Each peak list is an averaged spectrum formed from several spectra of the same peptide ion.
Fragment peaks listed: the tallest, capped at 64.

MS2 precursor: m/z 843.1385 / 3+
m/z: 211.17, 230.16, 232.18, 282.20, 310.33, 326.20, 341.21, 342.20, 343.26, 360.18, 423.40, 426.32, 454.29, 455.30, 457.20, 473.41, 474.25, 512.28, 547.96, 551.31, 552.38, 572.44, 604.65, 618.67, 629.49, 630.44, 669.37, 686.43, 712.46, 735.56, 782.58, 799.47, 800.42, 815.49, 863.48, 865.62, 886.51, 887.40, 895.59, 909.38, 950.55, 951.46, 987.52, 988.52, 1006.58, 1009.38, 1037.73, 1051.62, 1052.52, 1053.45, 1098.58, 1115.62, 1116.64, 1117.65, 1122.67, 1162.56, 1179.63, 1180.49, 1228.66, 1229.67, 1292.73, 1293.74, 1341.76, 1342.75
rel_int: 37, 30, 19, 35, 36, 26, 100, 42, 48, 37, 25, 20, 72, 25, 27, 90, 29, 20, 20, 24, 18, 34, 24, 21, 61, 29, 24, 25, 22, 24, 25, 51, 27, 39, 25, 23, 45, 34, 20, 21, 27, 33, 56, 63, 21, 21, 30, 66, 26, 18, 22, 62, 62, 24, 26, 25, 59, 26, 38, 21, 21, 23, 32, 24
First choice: LPDQPL[Label:13C(6)]AGKPVLIQTSSM[Oxidation]GVIGGAR
Confidence: near certain
Molecular formula: C104[13C]6H189N31O34S
Intensity explained: 41%
From protein: Quinone reductase (chrR, P0AGE6)
Organism: Escherichia coli
Explained peaks: {"473.41": "y5", "454.29": "b4", "1051.62": "y11", "629.49": "y7", "1179.63": "y12", "343.26": "y4-NH3", "360.18": "y4", "211.17": "b2", "572.44": "y6", "1037.73": "y21++", "630.44": "y7 isotope", "474.25": "y5 isotope", "950.55": "y10", "1052.52": "y11 isotope", "326.20": "b3", "1122.67": "b11", "1180.49": "y12 isotope", "863.48": "y9", "551.31": "b5", "865.62": "y17++", "618.67": "b12++", "1292.73": "y13", "1006.58": "b10-NH3", "426.32": "a4", "512.28": "b10++"}

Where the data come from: Source species: Escherichia coli. Which fragmentation method? HCD. Fragments were measured at unit resolution, so match them within 0.5 m/z.